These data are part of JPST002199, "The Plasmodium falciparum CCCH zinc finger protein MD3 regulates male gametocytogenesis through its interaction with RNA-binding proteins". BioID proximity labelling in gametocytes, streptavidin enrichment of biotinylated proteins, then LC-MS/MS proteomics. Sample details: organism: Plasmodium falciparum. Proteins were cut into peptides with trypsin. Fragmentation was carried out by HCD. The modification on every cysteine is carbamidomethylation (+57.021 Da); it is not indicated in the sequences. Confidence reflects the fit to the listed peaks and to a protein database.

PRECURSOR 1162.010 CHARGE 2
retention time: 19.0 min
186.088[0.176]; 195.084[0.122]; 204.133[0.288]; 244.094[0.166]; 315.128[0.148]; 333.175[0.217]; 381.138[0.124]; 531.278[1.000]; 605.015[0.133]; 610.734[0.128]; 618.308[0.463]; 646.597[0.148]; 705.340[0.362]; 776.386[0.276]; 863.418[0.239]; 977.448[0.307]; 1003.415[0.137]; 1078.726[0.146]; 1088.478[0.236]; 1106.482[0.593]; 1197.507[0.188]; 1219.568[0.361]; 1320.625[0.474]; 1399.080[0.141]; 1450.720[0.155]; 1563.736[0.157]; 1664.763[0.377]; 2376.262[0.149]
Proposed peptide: ANETNETNETIENSASSPTEGK (0.99)
Modified residues: none | Elemental formula: C91H147N27O44 | Monoisotopic mass: 2322.0095 Da | Backbone bonds with an ion: 15 of 21 | Neutral mass: 2322.005 Da | Stretches of unproven order: A1-N2, T4-E6, N8-E9, P18-T19, G21-K22
Fragment ions: 204.133: y_2, 333.175: y_3, 531.278: y_5, 618.308: y_6, 705.340: y_7, 776.386: y_8, 863.418: y_9, 977.448: y_10, 1106.482: y_11, 1219.568: y_12, 1320.625: y_13, 1563.736: y_15, 1664.763: y_16, 186.088: b_2, 315.128: b_3, 1003.415: b_9, 1088.478: y_11-H2O, 244.094: int(NE)